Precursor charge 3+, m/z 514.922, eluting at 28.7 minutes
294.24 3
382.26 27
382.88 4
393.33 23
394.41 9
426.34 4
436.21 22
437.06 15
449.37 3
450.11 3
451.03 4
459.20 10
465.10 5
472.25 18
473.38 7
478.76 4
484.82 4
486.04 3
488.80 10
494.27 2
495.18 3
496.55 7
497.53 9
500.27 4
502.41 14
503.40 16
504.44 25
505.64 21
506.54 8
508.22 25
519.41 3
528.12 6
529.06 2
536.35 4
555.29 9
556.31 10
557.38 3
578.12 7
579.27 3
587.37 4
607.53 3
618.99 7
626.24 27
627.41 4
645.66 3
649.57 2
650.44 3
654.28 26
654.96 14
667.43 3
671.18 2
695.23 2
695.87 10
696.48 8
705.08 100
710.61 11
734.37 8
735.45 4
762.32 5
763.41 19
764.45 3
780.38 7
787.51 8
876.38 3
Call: K(+6)TANDMIHAENMR(+6) (prob. 99%)
Mods: a heavy SILAC label on K1 and a heavy SILAC label on R13 | Chemical formula: C49[13C]12H103N21O21S2 | Theoretical neutral mass: 1541.7481 Da | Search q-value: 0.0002 | Protein: Moesin (Msn, P26041) | Residues: 538-550 | Protein's organism: Mus musculus | Precursor neutral mass: 1541.744 Da | Order taken from the database: N4-D5, N11-R13
Annotation:
426.34	y3+
459.20	b8++
504.44	y8++
536.35	b5+
555.29	y4+
618.99	y10++
626.24	y5+
627.41	y5+ isotope
654.28	y11++
667.43	b6+
705.08	y12++
763.41	y6+
764.45	y6+ isotope
780.38	b7+
876.38	y7+

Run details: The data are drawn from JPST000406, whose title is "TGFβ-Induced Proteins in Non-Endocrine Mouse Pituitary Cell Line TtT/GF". The sample under study is from Mus musculus. Conditions of this sample: strain: TtT/GF; material: cultured cells; silac mix: vehicle (light) and TGFβ (heavy); fraction: fraction 15. Proteolytic enzyme: trypsin. Measured on LTQ Orbitrap. Fragment m/z values are accurate only to about 0.5.